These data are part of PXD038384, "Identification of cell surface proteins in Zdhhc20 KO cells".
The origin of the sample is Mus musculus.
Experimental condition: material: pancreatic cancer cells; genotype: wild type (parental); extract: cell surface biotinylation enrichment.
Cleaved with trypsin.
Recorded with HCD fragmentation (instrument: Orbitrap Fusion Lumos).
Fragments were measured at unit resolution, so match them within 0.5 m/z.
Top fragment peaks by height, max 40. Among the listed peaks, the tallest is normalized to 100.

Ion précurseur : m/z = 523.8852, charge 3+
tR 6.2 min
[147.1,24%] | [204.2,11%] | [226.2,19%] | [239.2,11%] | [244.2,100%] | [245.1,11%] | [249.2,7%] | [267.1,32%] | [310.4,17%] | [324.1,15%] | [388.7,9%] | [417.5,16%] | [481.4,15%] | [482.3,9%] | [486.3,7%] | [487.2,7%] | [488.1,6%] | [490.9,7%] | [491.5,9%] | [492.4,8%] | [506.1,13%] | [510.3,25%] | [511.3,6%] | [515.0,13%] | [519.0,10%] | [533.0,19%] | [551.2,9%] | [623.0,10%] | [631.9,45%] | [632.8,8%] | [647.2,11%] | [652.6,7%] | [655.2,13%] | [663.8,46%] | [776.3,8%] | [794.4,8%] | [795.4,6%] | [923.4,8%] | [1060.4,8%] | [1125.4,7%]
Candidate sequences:
1. HESVGHEGQCM(+15.99)DPK 0.99
PTMs: oxidation on M11; Molecular formula: C62H96N20O24S2; Monoisotopic mass: 1568.6348 Da; Precursor mass error: -0.6 ppm; Intensity explained: 66%; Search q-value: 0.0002; Species: Mus musculus; Neutral mass: 1568.634 Da
Marked peaks:
244.2	y2
663.8	b12++
267.1	b2
510.3	b5
147.1	y1
533.0	b10++
226.2	y2-H2O
417.5	b8++
481.4	b9++
324.1	b6++
655.2	b12-NH3++ or b12-H2O++
239.2	a2
647.2	b6
388.7	b7++ or y7-H2O++
794.4	y7
923.4	y8
776.3	b7
1060.4	y9
652.6	y12++
249.2	b2-H2O
511.3	b5 M+1